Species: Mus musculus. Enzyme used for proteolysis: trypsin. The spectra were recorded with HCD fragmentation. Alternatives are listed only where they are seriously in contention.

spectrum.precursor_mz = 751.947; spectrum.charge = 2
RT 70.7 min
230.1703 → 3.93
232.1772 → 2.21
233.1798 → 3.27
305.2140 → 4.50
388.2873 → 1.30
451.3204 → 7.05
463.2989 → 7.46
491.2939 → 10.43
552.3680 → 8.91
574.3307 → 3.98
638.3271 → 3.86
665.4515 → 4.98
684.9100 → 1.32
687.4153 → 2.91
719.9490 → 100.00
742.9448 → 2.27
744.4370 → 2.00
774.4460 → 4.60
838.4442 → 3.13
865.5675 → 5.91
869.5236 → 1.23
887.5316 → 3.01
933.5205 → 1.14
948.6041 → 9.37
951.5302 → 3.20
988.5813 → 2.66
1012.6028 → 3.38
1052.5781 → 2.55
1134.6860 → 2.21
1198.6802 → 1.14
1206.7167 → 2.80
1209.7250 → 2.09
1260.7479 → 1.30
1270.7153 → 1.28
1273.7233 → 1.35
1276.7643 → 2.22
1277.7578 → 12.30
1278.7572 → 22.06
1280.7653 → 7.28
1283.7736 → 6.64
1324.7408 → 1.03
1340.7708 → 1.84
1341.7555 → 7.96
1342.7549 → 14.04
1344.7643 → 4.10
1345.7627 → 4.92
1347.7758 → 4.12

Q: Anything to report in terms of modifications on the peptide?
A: Yes, it bears a TMTpro tag on the N-terminus, oxidation on M2 and a TMTpro tag on K7.

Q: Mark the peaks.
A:
451.32	y1
552.37	y2
665.45	y3
865.57	y5
1012.60	y6
491.29	b1
638.33	b2
838.44	b4
951.53	b5
1052.58	b6
948.60	y6-64
574.33	b2-64
687.42	b3-64
774.45	b4-64
887.53	b5-64
933.52	b5-18
988.58	b6-64
463.30	a1
719.95	prec-64(2+)
742.94	prec-18(2+)
305.21	cleaved tag

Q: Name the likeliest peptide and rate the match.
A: (tmtpro)-WM(ox)LSLTK(tmtpro) (0.99)

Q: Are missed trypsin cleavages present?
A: No missed sites.

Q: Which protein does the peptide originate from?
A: 2',3'-cyclic-nucleotide 3'-phosphodiesterase (Cnp, P16330), residues 379 to 385.

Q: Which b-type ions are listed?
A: b1, b2, b4, b5 and b6.

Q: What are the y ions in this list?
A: y1, y2, y3, y5 and y6.